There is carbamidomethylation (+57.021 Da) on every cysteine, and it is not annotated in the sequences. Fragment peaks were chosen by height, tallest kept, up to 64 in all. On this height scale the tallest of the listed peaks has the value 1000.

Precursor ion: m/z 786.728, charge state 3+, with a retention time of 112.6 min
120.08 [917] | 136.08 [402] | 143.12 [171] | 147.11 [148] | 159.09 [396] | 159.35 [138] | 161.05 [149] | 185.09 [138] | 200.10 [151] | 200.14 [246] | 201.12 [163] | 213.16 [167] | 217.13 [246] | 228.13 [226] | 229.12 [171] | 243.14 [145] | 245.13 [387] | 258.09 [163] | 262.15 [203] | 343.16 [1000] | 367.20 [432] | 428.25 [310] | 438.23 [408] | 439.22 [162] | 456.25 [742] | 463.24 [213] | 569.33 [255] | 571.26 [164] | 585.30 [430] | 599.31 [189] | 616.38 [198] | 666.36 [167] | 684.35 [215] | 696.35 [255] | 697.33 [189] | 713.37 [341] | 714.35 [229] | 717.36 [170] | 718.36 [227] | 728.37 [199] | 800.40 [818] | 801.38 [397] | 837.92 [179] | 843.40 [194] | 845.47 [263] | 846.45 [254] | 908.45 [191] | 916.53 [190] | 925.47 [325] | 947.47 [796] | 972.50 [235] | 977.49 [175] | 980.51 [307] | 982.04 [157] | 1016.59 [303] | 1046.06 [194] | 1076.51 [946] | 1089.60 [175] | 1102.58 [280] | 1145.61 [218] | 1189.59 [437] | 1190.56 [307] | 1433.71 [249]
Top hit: IDNLIDPGSPFLEFSQFAGYK
Assignment confidence: 99%
Calculated mass: 2357.1580 Da
Protein match: Methylcrotonoyl-CoA carboxylase beta chain, mitochondrial (Mccc2, Q5XIT9)
Protein's organism: Rattus norvegicus
Precursor neutral mass: 2357.162 Da
Order taken from the database: I1-D2, P7-S9, P10-F11, G19-Y20
What each peak is: 147.11 = y1; 367.20 = y3; 438.23 = y4; 585.30 = y5; 713.37 = y6; 800.40 = y7; 947.47 = y8; 1076.51 = y9; 1189.59 = y10; 1433.71 = y12; 717.36 = y12^2; 837.92 = y15^2; 229.12 = b2; 343.16 = b3; 456.25 = b4; 569.33 = b5; 684.35 = b6; 925.47 = b9; 696.35 = y6-NH3; 439.22 = b4-NH3; 666.36 = b6-H2O; 201.12 = a2; 428.25 = a4; 185.09 = internal SP; 200.14 = internal NL-CO; 217.13 = internal PF-CO; 228.13 = internal NL; 243.14 = internal LE; 245.13 = internal PF; 120.08 = imm. F; 136.08 = imm. Y

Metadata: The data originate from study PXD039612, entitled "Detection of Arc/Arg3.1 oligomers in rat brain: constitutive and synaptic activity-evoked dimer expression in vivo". Source species: Rattus norvegicus. DSG-crosslinked tissue lysates immunoprecipitated (anti-Arc antibody or nanobody), SDS-PAGE, Coomassie-stained bands excised, in-gel trypsin digest; nanoLC C18 with Exploris 480, FAIMS (CV -45/-65 V), DDA. Digested with trypsin. Peptides were fragmented with HCD and the spectra were recorded on Orbitrap Exploris 480.